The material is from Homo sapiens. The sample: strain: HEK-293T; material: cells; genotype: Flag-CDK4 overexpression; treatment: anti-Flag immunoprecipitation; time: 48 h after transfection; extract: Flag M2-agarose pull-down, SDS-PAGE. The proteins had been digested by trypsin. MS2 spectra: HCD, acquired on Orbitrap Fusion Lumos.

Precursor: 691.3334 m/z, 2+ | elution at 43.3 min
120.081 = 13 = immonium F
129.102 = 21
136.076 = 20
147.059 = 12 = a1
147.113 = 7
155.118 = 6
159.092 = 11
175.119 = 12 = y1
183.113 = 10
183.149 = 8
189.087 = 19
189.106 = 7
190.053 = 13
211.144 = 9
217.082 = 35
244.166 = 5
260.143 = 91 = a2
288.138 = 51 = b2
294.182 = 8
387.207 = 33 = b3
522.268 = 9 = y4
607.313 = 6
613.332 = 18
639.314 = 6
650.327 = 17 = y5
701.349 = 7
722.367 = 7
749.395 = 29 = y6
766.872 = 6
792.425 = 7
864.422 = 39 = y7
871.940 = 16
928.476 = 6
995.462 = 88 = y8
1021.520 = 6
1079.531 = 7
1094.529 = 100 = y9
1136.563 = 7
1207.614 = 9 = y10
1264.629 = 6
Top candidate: C[Propionamide]LVMDVQAFER
How sure: probable
Mods: propionamide on C1
Theoretical neutral mass: 1380.6530 Da
Precursor error: -0.5 ppm
Species: Homo sapiens
Measured neutral mass: 1380.652 Da
Residues the ladder does not order: A8-E10